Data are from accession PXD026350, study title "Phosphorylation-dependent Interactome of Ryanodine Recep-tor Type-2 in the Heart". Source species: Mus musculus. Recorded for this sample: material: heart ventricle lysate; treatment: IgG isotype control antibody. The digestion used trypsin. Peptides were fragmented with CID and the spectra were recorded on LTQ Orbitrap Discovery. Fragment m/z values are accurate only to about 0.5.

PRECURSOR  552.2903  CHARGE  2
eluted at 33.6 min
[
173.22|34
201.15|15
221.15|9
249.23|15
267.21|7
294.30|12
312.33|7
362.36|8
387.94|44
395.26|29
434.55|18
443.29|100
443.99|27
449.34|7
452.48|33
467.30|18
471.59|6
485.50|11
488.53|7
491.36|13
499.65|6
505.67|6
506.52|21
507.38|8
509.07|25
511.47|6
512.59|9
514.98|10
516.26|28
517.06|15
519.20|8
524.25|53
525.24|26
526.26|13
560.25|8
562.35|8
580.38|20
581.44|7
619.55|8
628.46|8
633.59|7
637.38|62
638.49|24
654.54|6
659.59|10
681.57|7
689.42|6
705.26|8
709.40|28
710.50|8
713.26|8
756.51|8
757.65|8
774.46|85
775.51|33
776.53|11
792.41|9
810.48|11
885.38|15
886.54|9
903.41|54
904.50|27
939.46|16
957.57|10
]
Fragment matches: 173.22 a2, 201.15 b2, 294.30 y2, 312.33 b3-18, 387.94 y6^2+, 395.26 y3, 443.29 y7-18^2+, 449.34 b4-18, 452.48 y7^2+, 467.30 b4, 509.07 y8^2+, 524.25 y4, 562.35 b5-18, 580.38 b5, 581.44 b5 isotope, 637.38 y5, 638.49 y5 isotope, 709.40 b6, 710.50 b6 isotope, 774.46 y6, 775.51 y6 isotope, 792.41 b7-18, 810.48 b7, 903.41 y7, 904.50 y7 isotope, 939.46 b8-18, 957.57 b8
Peptide: SLEHLETFK 0.99
Calculated mass: 1102.5659 Da